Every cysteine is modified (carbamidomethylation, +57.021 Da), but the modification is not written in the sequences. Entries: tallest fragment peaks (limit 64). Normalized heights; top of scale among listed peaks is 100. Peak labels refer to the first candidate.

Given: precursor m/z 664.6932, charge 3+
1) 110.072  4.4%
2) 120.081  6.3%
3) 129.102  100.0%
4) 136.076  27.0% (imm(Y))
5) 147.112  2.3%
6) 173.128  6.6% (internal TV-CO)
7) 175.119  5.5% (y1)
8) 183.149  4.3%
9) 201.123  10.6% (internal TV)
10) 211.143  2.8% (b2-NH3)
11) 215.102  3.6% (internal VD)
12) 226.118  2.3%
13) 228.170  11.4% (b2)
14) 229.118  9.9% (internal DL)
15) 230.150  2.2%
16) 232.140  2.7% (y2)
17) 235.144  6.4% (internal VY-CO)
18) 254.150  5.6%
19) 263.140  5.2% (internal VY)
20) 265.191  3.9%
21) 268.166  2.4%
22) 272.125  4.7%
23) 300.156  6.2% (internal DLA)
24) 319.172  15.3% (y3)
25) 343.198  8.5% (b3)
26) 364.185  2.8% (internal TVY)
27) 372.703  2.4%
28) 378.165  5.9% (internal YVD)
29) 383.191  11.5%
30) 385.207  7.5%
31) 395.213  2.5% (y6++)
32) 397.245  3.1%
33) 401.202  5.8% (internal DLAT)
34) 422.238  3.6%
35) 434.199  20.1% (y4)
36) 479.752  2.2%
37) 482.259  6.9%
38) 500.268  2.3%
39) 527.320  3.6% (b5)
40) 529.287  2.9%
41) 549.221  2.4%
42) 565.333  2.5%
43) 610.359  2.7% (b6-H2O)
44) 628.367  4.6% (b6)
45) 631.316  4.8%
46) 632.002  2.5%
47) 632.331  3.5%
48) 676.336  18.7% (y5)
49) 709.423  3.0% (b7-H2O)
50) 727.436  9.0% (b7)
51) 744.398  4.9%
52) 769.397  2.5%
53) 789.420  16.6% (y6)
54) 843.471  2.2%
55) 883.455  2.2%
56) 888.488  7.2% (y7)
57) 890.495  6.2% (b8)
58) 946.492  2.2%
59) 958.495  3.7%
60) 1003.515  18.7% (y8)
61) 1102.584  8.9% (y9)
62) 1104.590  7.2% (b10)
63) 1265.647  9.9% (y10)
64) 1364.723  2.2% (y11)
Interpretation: VKDLATVYVDVLK[Glutaryl]DSGR 0.90
PTMs: glutarylation on K13
Molecular formula: C88H146N22O30
Monoisotopic mass: 1991.0575 Da
Mass error: +0.1 ppm
Explained intensity: 56%
Protein's organism: Homo sapiens
Measured neutral mass: 1991.058 Da
Stretches of unproven order: V1-K2, L4-A5

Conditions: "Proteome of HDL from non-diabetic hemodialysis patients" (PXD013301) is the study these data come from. Species: Homo sapiens. Recorded for this sample: material: HDL from plasma; clinical group: hemodialysis, non-diabetic. Digestion: trypsin. Instrument used: Q Exactive.